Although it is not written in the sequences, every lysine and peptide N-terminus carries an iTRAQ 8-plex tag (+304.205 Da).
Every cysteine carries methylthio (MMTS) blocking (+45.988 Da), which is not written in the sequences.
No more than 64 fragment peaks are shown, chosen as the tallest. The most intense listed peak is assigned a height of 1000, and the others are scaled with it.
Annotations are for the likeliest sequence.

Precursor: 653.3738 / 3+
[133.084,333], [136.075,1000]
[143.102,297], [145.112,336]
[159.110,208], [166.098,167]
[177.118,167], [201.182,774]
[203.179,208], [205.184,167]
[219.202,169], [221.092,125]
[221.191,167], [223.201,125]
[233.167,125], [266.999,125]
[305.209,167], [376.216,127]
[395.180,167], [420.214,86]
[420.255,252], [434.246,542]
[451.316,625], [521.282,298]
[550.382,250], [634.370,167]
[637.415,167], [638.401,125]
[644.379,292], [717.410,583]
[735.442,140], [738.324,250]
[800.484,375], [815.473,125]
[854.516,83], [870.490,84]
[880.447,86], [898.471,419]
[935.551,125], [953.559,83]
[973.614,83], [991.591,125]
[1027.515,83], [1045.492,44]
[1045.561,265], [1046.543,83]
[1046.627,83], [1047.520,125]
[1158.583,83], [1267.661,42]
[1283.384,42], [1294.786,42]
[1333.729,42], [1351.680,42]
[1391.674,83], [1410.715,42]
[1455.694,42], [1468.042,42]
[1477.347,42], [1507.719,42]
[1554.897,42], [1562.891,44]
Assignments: [(136.08, "imm. Y"), (305.21, "intact tag"), (451.32, "y1"), (521.28, "b2"), (550.38, "y2"), (634.37, "b3"), (637.42, "y3"), (717.41, "b4-H2O"), (800.48, "y4"), (898.47, "b5"), (1027.52, "b6-H2O"), (1045.56, "b6")]
Proposed peptide: DTLTYFIYSVK - 99%
Mass error: -1.3 ppm
Bonds covered: 8 of 10
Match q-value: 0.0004
Protein match: Histone deacetylase complex subunit SAP30 (SAP30, O75446)
Observed mass: 1957.100 Da

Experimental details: Sample source (organism): Homo sapiens. Conditions of this sample: strain: Calu-3; material: cells. The enzyme used for digestion was trypsin. Which instrument? TripleTOF 5600.